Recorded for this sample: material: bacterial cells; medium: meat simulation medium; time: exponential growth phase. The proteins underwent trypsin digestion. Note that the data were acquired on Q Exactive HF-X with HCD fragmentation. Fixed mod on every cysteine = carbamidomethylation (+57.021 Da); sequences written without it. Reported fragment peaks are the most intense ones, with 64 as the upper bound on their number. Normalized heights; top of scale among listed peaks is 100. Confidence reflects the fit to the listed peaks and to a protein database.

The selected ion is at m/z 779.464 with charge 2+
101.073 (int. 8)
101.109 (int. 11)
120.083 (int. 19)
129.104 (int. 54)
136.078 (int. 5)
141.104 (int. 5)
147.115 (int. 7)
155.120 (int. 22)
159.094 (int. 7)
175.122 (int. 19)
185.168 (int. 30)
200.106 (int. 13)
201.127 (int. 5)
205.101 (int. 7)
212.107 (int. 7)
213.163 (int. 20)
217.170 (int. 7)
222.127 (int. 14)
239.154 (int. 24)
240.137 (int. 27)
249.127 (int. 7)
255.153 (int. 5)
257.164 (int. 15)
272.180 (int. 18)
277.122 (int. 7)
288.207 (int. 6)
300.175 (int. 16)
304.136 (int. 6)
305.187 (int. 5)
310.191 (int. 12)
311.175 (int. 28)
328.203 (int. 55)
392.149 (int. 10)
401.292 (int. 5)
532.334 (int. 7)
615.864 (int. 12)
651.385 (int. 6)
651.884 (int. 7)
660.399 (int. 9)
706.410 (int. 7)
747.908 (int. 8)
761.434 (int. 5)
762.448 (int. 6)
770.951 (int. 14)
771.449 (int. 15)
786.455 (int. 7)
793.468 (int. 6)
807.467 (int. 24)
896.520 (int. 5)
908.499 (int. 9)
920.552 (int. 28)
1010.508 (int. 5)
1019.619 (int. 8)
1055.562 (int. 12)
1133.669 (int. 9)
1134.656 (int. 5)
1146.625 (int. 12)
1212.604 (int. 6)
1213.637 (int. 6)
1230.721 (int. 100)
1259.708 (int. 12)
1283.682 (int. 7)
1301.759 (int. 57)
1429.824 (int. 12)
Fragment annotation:
* 175.122 = y1 +R
* 288.207 = y2 +L
* 401.292 = y3 +L
* 532.334 = y4 +M
* 660.399 = y5 +Q
* 807.467 = y6 +F
* 920.552 = y7 +L
* 1019.619 = y8 +V
* 1133.669 = y9 +N
* 1230.721 = y10 +P
* 615.864 = y10 2+
* 1301.759 = y11 +A
* 651.385 = y11 2+
* 1429.824 = y12 +Q
* 257.164 = b2 +KQ
* 328.203 = b3 +A
* 239.154 = b2-H2O
* 240.137 = b2-NH3
* 310.191 = b3-H2O
* 311.175 = b3-NH3
* 101.109 = a1
* 770.951 = precursor-NH3 2+
* 185.168 = internal VL-CO
* 200.106 = internal QA
* 212.107 = internal PN
* 213.163 = internal VL
* 101.073 = Imm-Q
* 120.083 = Imm-F
* 651.884 = y11 2+ isotope
* 771.449 = precursor-NH3 2+ isotope
Candidate: KQAPNVLFQMLLR
Posterior probability: 99%
Observed mass: 1556.913 Da
Residues whose order the peaks leave open: none